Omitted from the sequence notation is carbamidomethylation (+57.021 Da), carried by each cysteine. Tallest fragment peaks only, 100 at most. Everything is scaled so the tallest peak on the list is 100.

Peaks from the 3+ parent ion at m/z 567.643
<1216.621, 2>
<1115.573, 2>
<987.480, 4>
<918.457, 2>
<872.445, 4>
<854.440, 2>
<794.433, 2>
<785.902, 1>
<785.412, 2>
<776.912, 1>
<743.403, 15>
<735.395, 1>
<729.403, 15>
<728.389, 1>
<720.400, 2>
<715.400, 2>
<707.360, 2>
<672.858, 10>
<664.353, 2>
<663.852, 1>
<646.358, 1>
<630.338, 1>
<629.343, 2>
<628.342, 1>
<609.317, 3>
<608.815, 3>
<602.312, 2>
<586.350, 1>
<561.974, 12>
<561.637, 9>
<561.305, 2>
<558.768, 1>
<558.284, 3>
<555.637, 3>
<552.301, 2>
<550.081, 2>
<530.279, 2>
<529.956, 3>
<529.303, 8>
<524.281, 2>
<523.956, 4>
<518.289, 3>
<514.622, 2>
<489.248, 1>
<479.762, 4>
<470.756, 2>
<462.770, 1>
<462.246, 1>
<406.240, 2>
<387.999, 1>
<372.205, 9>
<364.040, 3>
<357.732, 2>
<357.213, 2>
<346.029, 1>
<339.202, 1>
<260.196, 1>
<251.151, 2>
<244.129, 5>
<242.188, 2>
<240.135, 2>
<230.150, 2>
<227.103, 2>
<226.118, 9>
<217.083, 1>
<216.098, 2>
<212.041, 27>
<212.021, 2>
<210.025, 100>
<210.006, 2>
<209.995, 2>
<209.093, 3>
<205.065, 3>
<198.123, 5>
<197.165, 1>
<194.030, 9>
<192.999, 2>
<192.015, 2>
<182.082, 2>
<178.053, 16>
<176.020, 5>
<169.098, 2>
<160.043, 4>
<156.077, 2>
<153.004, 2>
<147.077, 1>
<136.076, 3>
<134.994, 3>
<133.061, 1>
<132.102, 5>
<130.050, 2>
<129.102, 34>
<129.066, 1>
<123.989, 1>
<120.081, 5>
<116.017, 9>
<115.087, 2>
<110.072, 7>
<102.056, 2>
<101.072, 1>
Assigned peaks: 132.102 is y1 | 518.289 is y4 | 646.358 is y5 | 743.403 is y6 | 372.205 is y6 2+ | 872.445 is y7 | 987.480 is y8 | 1115.573 is y9 | 558.284 is y9 2+ | 1216.621 is y10 | 608.815 is y10 2+ | 672.858 is y11 2+ | 729.403 is y12 2+ | 529.303 is y13 3+ | 244.129 is b2 | 357.213 is b3 | 586.350 is b5 | 357.732 is b6 2+ | 479.762 is b8 2+ | 785.412 is b13 2+ | 628.342 is y5-H2O | 854.440 is y7-H2O | 663.852 is y11-H2O 2+ | 664.353 is y11-NH3 2+ | 720.400 is y12-H2O 2+ | 226.118 is b2-H2O | 227.103 is b2-NH3 | 339.202 is b3-H2O | 406.240 is b7-H2O 2+ | 470.756 is b8-H2O 2+ | 776.912 is b13-NH3 2+ | 561.637 is parent-H2O 3+ | 561.974 is parent-NH3 3+ | 101.072 is imm Q | 102.056 is imm E | 609.317 is y10 2+ M+1
Putative peptide: N[Deamidated]KLKTKDEPQRETL
Confidence: 98%
Elemental formula: C72H125N21O26
Calculated monoisotopic mass: 1699.9105 Da
Bonds covered: 11 of 13
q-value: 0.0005
Organism: Homo sapiens

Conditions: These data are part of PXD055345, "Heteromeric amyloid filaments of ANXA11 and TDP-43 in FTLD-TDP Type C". Species: Homo sapiens. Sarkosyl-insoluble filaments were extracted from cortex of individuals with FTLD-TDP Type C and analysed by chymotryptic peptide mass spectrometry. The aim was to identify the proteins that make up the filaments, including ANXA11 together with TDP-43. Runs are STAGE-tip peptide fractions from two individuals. The proteins had been digested by chymotrypsin. The spectra come from Q Exactive Plus, and fragmentation was by HCD.